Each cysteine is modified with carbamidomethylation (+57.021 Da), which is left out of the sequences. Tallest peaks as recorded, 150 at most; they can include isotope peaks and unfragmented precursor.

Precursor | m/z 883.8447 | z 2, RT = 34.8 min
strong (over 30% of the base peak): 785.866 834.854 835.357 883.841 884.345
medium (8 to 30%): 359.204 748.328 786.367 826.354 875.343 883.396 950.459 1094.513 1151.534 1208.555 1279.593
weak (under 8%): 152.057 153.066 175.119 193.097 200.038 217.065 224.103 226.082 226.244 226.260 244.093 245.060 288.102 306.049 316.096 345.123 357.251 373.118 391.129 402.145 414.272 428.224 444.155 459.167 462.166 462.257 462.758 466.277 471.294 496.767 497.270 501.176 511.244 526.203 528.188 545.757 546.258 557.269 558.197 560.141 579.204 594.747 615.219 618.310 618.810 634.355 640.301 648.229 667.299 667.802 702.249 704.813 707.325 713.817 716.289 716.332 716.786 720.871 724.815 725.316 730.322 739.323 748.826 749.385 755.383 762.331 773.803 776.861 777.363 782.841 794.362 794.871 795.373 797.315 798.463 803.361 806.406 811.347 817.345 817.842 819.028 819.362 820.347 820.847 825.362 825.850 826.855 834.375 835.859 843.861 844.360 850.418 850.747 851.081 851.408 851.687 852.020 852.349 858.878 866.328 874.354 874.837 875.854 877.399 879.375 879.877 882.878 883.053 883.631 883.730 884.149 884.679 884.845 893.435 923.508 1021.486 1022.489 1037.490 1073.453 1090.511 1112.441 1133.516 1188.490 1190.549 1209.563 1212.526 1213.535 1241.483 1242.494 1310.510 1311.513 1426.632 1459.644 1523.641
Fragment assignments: 175.119 y1+ +R; 359.204 y3+ +PS; 526.203 y4+ +S(ph); 811.347 y6+ +RE; 1021.486 y8+ +PI; 511.244 y8++; 1188.490 y9+ +S(ph); 594.747 y9++; 716.289 y12++ +GAD; 773.803 y13++ +D; 579.204 b6+; 1112.441 b10+; 1241.483 b11+ +E; 428.224 y4-H3PO4+; 557.269 y5-H3PO4+; 923.508 y8-H3PO4+; 462.257 y8-H3PO4++; 1090.511 y9-H3PO4+; 545.757 y9-H3PO4++; 667.299 y12-H3PO4++; 724.815 y13-H3PO4++; 648.229 b7-H3PO4+; 1310.510 b12-H3PO4+; 193.097 a2+; 834.854 parent-H3PO4++; 874.837 parent-H2O++; 883.841 parent++; 244.093 int DGA; 462.758 y8-H3PO4++ isotope; 546.258 y9-H3PO4++ isotope; 667.802 y12-H3PO4++ isotope; 716.786 y12++ isotope; 725.316 y13-H3PO4++ isotope; 835.357 parent-H3PO4++ isotope; 835.859 parent-H3PO4++ 2nd isotope; 875.343 parent-H2O++ isotope; 884.345 parent++ isotope; 884.845 parent++ 2nd isotope; 1022.489 y8+ isotope; 1242.494 b11+ isotope; 1311.513 b12-H3PO4+ isotope
Rank 1: GYDGADS(ph)PIRES(ph)PSR, 0.50; GYDGADS(ph)PLRES(ph)PSR, 0.50

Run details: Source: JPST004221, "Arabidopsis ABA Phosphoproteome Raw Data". Sample from Arabidopsis thaliana. The sample: strain: Col-0; genotype: wild type; material: shoot; treatment: abscisic acid (ABA); dose: 50 µM; time: 90 min; extract: phosphopeptide enrichment (HAMMOC). Peptides were generated by digestion with trypsin. For these measurements the instrument was Q Exactive and fragmentation was done by HCD.